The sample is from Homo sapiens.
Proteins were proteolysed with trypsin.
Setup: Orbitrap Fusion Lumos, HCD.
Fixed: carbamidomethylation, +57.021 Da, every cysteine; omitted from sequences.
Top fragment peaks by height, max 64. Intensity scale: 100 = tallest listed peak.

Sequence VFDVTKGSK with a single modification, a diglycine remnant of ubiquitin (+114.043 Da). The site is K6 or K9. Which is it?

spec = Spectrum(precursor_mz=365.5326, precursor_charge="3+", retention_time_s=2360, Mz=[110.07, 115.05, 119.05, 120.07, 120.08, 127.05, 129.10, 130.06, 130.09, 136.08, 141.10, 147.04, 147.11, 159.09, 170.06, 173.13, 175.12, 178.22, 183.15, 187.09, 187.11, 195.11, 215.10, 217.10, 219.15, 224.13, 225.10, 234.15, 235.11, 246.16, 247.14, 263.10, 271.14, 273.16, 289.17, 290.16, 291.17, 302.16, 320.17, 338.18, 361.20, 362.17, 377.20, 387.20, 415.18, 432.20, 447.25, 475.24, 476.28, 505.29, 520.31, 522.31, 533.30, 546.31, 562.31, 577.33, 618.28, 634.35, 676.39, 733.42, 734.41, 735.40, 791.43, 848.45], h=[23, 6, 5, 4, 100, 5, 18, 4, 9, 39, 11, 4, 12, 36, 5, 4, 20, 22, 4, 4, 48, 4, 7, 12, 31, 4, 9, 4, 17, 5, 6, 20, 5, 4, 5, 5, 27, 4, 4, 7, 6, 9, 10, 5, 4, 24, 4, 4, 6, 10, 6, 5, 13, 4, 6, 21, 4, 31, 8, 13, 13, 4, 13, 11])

On the basis of y1 at 147.11, y2 at 234.15 and y3 at 291.17, the site that fits is K6, not K9. K6 is the modified position, so the peptide reads VFDVTK[GG]GSK.

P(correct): 99%
Marked peaks: 147.11 y1, 234.15 y2, 291.17 y3, 533.30 y4, 634.35 y5, 733.42 y6, 848.45 y7, 247.14 b2, 362.17 b3, 129.10 y1-H2O, 130.09 y1-NH3, 273.16 y3-H2O, 219.15 a2, 387.20 internal-K[GG]GS, 120.08 immonium F
Probable co-eluting peptide: HSIHWPCR (3+, m/z 364.84): 175.12 y1, 225.10 b2, 338.18 b3, 432.20 y3, 475.24 b4, 618.28 y4